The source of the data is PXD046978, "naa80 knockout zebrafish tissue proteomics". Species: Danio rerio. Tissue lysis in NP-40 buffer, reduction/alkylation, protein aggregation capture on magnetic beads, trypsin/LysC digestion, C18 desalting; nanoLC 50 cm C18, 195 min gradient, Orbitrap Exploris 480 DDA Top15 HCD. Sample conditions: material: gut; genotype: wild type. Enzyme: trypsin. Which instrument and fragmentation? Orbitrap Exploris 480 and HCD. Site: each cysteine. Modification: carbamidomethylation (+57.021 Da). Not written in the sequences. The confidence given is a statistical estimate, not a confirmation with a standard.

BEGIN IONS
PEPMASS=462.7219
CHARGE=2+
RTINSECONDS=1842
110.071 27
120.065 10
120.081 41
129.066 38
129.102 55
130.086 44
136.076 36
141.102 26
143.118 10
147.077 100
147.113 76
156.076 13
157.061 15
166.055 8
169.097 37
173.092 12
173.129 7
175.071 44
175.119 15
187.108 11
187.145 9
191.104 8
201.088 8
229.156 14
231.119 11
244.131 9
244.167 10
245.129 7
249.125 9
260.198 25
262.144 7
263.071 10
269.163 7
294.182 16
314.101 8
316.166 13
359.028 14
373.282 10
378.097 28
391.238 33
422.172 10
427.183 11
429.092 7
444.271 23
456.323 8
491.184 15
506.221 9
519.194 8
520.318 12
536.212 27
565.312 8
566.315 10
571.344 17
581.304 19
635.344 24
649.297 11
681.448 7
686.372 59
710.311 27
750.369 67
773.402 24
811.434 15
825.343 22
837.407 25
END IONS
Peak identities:
147.113  y1 +K
260.198  y2 +I
373.282  y3 +L
520.318  y4 +M(ox)
635.344  y5 +D
750.369  y6 +D
837.407  y7 +S
175.071  b2 +SS
129.102  y1-H2O
130.086  y1-NH3
571.344  y5-CH4SO
686.372  y6-CH4SO
773.402  y7-CH4SO
157.061  b2-H2O
147.077  a2
378.097  int DDM(ox)
491.184  int DDM(ox)L
Candidate: SSDDM(ox)LIK (very high, 99%)
Modifications: oxidation on M5
Chemical formula: C37H65N9O16S
Mass error: +2.4 ppm
Cleavages seen: 7 of 7
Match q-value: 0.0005
Protein match: Coatomer subunit beta' (copb2, Q6JWU7)
Termini: one end was not made by the enzyme
Residues the ladder does not order: none